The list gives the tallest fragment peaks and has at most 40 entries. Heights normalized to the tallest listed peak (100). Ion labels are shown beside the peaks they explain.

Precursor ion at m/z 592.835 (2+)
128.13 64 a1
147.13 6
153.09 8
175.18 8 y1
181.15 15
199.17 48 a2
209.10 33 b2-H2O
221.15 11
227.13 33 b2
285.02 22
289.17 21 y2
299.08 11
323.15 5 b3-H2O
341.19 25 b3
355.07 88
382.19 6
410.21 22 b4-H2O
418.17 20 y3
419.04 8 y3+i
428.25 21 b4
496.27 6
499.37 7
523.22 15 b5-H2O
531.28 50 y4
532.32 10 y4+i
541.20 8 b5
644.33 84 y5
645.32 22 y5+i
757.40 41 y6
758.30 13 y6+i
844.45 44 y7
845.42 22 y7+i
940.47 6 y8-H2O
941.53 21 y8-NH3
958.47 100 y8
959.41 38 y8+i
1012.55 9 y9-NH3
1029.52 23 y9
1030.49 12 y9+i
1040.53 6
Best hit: (ac)-LANSLLLENR
Estimated confidence: moderate, 80%
Could also be: nothing close
Measured neutral mass: 1183.655 Da

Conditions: Organism of origin: Danio rerio. Sample details: material: extracellular vesicles. The protein sample was treated with trypsin for digestion. Spectra from LTQ Orbitrap, fragmentation method HCD. The fragment scans are low resolution (about ±0.5 m/z).